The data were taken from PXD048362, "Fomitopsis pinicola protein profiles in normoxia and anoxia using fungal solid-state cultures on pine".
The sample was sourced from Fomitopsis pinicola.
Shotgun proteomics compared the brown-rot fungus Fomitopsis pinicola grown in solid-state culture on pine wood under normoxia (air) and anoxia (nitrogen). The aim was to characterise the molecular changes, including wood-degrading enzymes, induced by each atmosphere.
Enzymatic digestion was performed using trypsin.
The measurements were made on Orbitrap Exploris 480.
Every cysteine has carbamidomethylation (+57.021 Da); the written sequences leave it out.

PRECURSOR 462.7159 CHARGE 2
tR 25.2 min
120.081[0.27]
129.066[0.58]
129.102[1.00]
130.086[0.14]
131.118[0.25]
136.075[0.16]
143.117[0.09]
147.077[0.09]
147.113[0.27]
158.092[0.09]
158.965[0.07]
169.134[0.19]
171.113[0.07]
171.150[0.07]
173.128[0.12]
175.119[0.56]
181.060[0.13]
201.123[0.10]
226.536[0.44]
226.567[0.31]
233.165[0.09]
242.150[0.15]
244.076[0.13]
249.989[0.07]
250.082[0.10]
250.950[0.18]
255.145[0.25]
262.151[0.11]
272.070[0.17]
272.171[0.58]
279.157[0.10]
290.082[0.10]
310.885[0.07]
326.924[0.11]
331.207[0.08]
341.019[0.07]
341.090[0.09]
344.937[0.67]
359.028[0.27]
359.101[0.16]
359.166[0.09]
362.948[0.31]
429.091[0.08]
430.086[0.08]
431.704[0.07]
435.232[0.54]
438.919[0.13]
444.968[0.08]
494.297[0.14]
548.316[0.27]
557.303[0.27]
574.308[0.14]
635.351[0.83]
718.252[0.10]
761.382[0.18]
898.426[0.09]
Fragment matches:
175.12 → y1
272.17 → y2
435.23 → y3
548.32 → y4
635.35 → y5
290.08 → b2
158.09 → y1-NH3
255.15 → y2-NH3
272.07 → b2-H2O
359.10 → b3-H2O
136.08 → immonium Y
Best hit: ECSLYPR
Posterior probability: 0.99
Precursor error: +0.2 ppm | Explained intensity: 31% | Bond coverage: 5 of 6 | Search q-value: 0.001 | Measured neutral mass: 923.417 Da | Residues the ladder does not order: E1-C2